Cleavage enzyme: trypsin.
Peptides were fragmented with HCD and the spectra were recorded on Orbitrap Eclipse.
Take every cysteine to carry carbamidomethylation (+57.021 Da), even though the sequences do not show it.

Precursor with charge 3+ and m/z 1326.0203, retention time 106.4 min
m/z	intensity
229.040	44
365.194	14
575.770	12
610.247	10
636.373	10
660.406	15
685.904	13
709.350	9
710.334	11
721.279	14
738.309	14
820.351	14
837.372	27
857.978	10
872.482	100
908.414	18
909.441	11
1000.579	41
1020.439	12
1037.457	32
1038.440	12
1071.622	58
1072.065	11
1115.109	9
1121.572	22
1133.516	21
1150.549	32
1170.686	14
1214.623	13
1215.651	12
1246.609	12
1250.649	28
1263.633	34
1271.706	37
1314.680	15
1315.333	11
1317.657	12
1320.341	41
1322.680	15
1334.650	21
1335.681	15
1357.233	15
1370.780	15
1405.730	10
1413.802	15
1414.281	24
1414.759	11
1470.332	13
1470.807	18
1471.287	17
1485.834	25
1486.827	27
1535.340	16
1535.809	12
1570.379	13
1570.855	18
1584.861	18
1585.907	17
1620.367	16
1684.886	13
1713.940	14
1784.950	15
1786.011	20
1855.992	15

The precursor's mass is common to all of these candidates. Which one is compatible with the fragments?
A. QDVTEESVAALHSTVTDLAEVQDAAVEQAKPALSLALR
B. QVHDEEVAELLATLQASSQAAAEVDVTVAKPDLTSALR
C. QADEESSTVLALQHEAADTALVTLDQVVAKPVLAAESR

Choice B (QVHDEEVAELLATLQASSQAAAEVDVTVAKPDLTSALR). Ion types: b and y; matched: 0 for A, 25 for B and 0 for C.

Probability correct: 99%
Fragment ions: 365.194 b3, 575.770 b10++, 636.373 y12++, 660.406 y6, 685.904 y13++, 709.350 b13-H2O++, 721.279 b6-NH3, 738.309 b6, 820.351 b7-NH3, 837.372 b7, 872.482 y8, 908.414 b8, 909.441 b17-NH3++, 1000.579 y9, 1020.439 b9-NH3, 1037.457 b9, 1071.622 y10, 1115.109 y22++, 1133.516 b10-NH3, 1150.549 b10, 1170.686 y11, 1214.623 y24++, 1246.609 b11-NH3, 1263.633 b11, 1317.657 b12-NH3, 1320.341 precursor-NH3+++, 1334.650 b12, 1357.233 y27++, 1370.780 y13, 1470.332 y29++, 1485.834 y14, 1486.827 y14 13C, 1713.940 y16, 1784.950 y17, 1855.992 y18